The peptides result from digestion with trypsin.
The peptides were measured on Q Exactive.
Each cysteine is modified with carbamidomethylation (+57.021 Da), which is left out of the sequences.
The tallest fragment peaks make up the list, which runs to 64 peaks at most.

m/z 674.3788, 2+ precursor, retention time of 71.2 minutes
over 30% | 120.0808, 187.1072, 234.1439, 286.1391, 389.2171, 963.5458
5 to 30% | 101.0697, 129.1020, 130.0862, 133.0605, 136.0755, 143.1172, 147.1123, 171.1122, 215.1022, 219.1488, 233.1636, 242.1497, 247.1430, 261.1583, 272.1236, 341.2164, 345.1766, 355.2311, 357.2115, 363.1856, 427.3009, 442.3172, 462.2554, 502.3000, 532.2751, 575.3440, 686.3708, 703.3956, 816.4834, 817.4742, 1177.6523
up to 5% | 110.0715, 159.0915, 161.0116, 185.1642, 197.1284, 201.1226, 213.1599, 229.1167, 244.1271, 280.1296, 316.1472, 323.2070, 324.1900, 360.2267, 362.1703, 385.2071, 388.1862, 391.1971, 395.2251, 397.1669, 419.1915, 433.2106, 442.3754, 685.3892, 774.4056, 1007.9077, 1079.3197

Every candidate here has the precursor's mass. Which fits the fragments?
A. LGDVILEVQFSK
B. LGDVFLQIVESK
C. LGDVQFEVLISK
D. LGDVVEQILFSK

LGDVFLQIVESK, option B. Tally of matched b and y ions: 7 for A, 13 for B, 7 for C and 7 for D.

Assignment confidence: 99%
Marked peaks:
mz,ion
101.0697,imm(Q)
120.0808,imm(F)
129.1020,y1-H2O
130.0862,y1-NH3
143.1172,a2
147.1123,y1
171.1122,b2
185.1642,internal-IV-CO
187.1072,internal-DV-CO
201.1226,internal-VE-CO
213.1599,internal-IV
215.1022,internal-DV
219.1488,internal-VF-CO
229.1167,internal-VE
233.1636,internal-FL-CO
234.1439,y2
242.1497,internal-LQ
247.1430,internal-VF
261.1583,internal-FL
272.1236,internal-GDV
286.1391,b3
316.1472,internal-VES
341.2164,internal-QIV
345.1766,y3-H2O
355.2311,internal-LQI
357.2115,a4
360.2267,internal-VFL
362.1703,internal-DVF
363.1856,y3
385.2071,b4
389.2171,internal-FLQ
419.1915,internal-GDVF
462.2554,y4
502.3000,internal-FLQI
532.2751,b5
575.3440,y5
685.3892,y6-H2O
686.3708,y6-NH3
703.3956,y6
816.4834,y7
963.5458,y8
1177.6523,y10